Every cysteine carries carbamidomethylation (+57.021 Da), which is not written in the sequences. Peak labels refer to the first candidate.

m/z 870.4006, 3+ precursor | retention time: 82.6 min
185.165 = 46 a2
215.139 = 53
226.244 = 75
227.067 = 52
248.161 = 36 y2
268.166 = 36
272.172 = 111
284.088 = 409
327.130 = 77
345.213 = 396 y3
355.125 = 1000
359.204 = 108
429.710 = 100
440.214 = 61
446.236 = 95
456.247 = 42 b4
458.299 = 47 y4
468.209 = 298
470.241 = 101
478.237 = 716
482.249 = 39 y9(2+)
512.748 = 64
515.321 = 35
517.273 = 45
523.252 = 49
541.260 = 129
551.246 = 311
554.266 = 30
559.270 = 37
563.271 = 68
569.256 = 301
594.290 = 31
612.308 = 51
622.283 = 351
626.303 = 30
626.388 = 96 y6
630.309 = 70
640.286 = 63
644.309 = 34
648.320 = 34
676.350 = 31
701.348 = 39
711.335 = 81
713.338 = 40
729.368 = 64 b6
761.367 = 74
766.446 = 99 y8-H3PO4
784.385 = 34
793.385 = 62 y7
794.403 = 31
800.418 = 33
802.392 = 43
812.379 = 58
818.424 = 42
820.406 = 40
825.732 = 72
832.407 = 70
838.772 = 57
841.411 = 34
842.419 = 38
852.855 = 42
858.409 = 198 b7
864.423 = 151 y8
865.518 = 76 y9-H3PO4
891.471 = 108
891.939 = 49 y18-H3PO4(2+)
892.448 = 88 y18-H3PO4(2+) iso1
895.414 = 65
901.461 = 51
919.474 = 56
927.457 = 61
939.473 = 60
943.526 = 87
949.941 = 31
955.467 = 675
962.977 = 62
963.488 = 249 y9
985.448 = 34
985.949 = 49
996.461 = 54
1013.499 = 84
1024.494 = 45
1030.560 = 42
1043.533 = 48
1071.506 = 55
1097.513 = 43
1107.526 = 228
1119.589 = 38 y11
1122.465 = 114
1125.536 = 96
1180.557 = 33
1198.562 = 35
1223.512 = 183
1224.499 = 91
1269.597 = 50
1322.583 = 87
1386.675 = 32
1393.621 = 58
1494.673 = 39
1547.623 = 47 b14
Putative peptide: LVDQCLESNDNSDGVVAS[Phospho]PALPTK [99%]
Modifications: phosphorylation on S18; Formula: C105H174N29O44PS; Mass error: +2.8 ppm; Bonds covered: 12 of 23; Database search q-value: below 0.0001; Order not shown by the fragments: L1-Q4, C5-L6, S8-D13, P19-A20, T23-K24

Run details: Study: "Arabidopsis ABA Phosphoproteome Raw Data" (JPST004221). The biological source of the sample is Arabidopsis thaliana. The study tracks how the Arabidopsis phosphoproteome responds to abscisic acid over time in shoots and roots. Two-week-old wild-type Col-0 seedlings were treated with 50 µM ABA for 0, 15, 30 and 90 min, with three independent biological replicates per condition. Recorded for this sample: strain: Col-0; genotype: wild type; material: root; treatment: abscisic acid (ABA); dose: 50 µM; time: 0 min; extract: phosphopeptide enrichment (HAMMOC). The protein sample was treated with trypsin for digestion. Instrument: Q Exactive, HCD.